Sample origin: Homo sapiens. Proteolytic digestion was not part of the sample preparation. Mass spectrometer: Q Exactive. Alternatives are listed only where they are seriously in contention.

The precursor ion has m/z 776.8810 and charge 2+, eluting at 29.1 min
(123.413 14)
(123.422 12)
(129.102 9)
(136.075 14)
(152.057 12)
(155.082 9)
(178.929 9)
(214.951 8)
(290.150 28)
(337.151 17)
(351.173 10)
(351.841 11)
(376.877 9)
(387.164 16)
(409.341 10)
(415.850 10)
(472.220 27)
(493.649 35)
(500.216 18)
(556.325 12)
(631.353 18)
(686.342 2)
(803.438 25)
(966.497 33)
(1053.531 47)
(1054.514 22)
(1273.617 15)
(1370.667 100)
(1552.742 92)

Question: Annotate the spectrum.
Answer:
* 631.353 = y6
* 803.438 = y8
* 966.497 = y9
* 1053.531 = y10
* 1273.617 = y12
* 1370.667 = y13
* 337.151 = b4
* 500.216 = b5
* 155.082 = a2
* 472.220 = a5
* 1552.742 = p
* 136.075 = immonium Y

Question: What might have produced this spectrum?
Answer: [Gln->pyro-Glu]-QAPGYSYTAANKNKG (high, 99%)

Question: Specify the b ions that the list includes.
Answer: b4 and b5.

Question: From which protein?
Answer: Cytochrome c (CYCS, P99999), residues 43 to 57.

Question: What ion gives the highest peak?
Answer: The ion observed at m/z 1370.667 is y13. It represents the last 13 residues (PGYSYTAANKNKG), charge 1+.